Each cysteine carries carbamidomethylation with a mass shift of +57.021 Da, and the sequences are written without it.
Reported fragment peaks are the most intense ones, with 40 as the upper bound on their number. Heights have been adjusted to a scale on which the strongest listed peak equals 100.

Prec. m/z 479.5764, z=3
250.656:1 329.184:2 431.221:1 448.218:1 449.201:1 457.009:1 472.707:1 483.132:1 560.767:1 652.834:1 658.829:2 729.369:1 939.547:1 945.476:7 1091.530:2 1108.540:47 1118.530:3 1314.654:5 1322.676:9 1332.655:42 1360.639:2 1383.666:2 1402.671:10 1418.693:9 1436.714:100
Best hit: NK(+86.04)YEEEINRR
Confidence: about even
Observed mass: 1435.707 Da
Matched peaks: 1436.714: precursor | 1108.540: y8 | 1322.676: y9 | 945.476: y7 | 329.184: b2 | 1091.530: y8-NH3 | 652.834: y9-H2O^2+

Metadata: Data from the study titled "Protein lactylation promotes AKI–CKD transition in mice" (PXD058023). The sample analysed here came from Mus musculus. Sample details: material: kidney. The proteins underwent trypsin digestion. Note that the instrument was timsTOF Pro. The peak lists were processed by MaxQuant, which moves fragments of known charge to their 1+ m/z.